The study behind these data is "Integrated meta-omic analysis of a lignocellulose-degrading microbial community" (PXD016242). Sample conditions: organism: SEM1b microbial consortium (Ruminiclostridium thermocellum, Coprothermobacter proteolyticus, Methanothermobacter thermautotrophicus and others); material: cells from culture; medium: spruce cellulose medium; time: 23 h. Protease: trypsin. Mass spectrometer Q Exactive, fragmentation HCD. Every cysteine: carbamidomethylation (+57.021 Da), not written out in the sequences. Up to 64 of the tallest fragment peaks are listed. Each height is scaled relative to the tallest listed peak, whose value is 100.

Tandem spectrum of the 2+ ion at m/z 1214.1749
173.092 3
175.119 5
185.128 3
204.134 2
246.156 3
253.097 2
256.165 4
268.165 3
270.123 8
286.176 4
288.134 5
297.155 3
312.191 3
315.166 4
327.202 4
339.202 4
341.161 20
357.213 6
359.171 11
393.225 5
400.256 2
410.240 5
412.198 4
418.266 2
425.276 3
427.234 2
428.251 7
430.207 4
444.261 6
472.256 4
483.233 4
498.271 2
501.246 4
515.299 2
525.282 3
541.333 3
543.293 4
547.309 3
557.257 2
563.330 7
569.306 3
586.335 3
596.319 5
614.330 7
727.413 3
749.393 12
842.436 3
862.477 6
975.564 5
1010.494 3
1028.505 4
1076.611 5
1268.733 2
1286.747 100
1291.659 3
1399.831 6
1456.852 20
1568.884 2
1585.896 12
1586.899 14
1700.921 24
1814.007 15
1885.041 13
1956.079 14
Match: WTAIAALDEGIPLTLIGEAVFAR (confident)
Mods: none; Chemical formula: C113H179N27O32; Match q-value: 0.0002; From protein: 6-phosphogluconate dehydrogenase, decarboxylating (gnd, L7VV64); Precursor neutral mass: 2426.335 Da; Order not fixed by the main ion series: W1-T2, P12-L13, G17-E18, A19-V20
Peak annotations:
173.092 → internal TA
175.119 → y1
185.128 → internal AI
246.156 → y2
256.165 → internal AIA
268.165 → internal GIP
270.123 → b2-H2O
286.176 → internal TAI
288.134 → b2
312.191 → internal PLT
327.202 → internal AIAA
341.161 → b3-H2O
357.213 → internal TAIA
359.171 → b3
393.225 → y3
425.276 → internal IPLT
444.261 → a4
472.256 → b4
515.299 → a5
525.282 → b5-H2O
543.293 → b5
563.330 → y5
586.335 → a6
596.319 → b6-H2O
614.330 → b6
727.413 → b7
749.393 → y7
842.436 → b8
862.477 → y8
975.564 → y9
1010.494 → b10-H2O
1028.505 → b10
1076.611 → y10
1268.733 → y12-H2O
1286.747 → y12
1399.831 → y13
1456.852 → y14
1585.896 → y15
1586.899 → y15 M+1
1700.921 → y16
1814.007 → y17
1885.041 → y18
1956.079 → y19